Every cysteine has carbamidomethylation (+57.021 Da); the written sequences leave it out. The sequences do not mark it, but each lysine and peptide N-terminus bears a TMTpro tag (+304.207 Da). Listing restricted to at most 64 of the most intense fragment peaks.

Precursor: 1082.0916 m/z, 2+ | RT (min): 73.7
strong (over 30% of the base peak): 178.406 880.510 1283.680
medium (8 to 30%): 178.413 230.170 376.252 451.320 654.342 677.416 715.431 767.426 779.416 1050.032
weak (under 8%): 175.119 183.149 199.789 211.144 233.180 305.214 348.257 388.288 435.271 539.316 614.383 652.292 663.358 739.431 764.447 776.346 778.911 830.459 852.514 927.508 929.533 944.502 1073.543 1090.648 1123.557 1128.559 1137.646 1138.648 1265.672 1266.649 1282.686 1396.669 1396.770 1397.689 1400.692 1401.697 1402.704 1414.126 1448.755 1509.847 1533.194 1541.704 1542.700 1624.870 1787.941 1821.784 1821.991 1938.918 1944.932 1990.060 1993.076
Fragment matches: intact tag 305.214, a1 348.257, b1 376.252, y1 451.320, b2 539.316, y2 614.383, b3 654.342, y3 715.431, a4 739.431, b4 767.426, y4 830.459, a5 852.514, b5 880.510, y5 944.502, y6 1073.543, b7 1090.648, y8-H2O 1265.672, y8-NH3 1266.649, y8 1283.680, y9 1396.770, b10 1448.755, y10 1509.847, y11 1624.870, y12 1787.941
Best candidate: AYDLLPIENDTYK - 0.99
Precursor error: -3.2 ppm
Matched intensity: 42%
Cleavages seen: 11 of 12
Observed mass: 2162.169 Da
Order taken from the database: P6-I7

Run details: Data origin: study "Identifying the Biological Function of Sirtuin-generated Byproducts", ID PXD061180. Source species: Homo sapiens. Cleaved with trypsin. The fragmentation method was HCD, and the measurements were made on Orbitrap Fusion Lumos.